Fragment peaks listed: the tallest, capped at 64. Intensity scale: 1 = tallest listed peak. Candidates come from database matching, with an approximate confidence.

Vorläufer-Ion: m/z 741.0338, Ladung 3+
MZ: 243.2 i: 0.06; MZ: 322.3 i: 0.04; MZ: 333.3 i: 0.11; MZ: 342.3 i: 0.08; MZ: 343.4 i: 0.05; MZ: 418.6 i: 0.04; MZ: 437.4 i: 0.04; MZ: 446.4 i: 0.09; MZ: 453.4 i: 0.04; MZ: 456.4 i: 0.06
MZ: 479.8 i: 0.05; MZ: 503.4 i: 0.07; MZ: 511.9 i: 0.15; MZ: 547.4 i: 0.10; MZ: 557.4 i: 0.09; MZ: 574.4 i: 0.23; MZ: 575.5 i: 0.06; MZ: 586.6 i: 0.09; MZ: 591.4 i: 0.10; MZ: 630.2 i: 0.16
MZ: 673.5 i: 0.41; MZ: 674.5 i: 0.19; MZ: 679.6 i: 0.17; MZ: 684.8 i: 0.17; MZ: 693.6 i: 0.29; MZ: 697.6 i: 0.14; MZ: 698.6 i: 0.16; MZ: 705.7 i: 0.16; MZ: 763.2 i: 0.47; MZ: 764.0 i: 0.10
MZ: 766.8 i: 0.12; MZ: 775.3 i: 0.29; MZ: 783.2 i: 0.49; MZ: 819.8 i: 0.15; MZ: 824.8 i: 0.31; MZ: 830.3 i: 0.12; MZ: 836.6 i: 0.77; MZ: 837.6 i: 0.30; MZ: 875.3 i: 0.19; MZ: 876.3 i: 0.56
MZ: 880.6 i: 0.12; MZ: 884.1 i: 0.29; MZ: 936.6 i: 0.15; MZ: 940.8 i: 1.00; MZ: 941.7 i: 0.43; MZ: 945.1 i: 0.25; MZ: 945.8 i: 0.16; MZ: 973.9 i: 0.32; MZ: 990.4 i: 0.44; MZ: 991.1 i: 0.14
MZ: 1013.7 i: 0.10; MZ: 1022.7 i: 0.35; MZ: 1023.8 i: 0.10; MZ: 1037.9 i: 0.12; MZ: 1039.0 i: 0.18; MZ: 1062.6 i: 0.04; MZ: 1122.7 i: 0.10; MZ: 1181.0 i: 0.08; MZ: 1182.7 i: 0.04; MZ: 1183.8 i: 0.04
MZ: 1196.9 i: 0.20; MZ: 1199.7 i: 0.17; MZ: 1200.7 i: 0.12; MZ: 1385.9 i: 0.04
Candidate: [Acetyl]-AEVIDKNSGGWWYVQIGEK
How sure: likely, 75%
Neutral mass: 2220.080 Da
Fragment matches: 243.2 b2; 333.3 y3; 342.3 b3; 437.4 b4-H2O; 446.4 y4; 511.9 y8^2+; 557.4 y5-NH3; 574.4 y5; 575.5 y5 13C; 591.4 b11-H2O^2+; 673.5 y6; 674.5 y6 13C; 693.6 b12^2+; 698.6 b6; 705.7 y12^2+; 775.3 b13^2+; 824.8 b14^2+; 836.6 y7; 837.6 y7 13C; 884.1 y15^2+; 940.8 y16^2+; 945.1 b16^2+; 973.9 b17^2+; 990.4 y17^2+; 1013.7 b10; 1022.7 y8; 1023.8 y8 13C; 1037.9 b18^2+; 1182.7 b11-NH3; 1183.8 b11-NH3 13C; 1199.7 b11; 1200.7 b11 13C; 1385.9 b12

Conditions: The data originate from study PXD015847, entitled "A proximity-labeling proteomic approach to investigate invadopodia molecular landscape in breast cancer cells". The sample material stems from Homo sapiens. Experimental condition: strain: MDA-MB-231; material: cells; extract: avidin pulldown of biotinylated proteins. The enzyme used for digestion was trypsin. Source instrument: LTQ Orbitrap Velos. Fragment masses are of low resolution, good to about 0.5 m/z.